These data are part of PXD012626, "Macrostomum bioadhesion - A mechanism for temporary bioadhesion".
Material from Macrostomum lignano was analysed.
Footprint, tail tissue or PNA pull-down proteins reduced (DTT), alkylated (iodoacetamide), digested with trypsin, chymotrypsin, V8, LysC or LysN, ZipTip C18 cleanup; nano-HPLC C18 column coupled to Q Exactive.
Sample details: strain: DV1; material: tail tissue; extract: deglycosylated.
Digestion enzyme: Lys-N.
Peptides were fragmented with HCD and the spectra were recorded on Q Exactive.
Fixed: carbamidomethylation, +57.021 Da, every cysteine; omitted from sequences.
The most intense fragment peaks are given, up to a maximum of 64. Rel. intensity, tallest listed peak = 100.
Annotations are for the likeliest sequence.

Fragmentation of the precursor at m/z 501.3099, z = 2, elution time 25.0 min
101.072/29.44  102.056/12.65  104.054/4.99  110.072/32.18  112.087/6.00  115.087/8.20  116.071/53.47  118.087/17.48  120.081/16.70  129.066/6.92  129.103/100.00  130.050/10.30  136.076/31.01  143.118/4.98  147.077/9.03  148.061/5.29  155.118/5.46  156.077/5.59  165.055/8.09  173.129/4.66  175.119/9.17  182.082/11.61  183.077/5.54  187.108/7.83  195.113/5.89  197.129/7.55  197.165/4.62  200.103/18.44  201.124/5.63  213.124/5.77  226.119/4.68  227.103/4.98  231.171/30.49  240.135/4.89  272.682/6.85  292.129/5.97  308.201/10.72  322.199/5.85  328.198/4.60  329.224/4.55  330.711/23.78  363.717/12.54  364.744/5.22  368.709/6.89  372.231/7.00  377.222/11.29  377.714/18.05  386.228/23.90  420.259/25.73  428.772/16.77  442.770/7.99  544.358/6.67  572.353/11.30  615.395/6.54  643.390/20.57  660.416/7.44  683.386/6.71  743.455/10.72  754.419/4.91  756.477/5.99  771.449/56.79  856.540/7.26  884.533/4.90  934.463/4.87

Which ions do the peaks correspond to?
m/z 118.087: y1 +V
m/z 231.171: y2 +L
m/z 572.353: b5
m/z 643.390: b6 +A
m/z 322.199: b6++
m/z 771.449: b7 +Q
m/z 386.228: b7++
m/z 884.533: b8 +L
m/z 442.770: b8++
m/z 754.419: b7-NH3
m/z 377.222: b7-H2O++
m/z 377.714: b7-NH3++
m/z 544.358: a5
m/z 615.395: a6
m/z 743.455: a7
m/z 856.540: a8
m/z 101.072: immonium Q
m/z 112.087: immonium R-NH3

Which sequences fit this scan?
- KRSTVAQLV (confidence 99%)

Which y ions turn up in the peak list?
y1 and y2.

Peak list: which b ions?
b5, b6, b7 and b8.

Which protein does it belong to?
AAA domain-containing protein (A0A1I8GVT8), residues 1757 to 1765; number of other genes with the same peptide: 6.

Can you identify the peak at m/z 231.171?
That's y2 at m/z 231.171, in other words the last 2 residues (LV), charge 1+.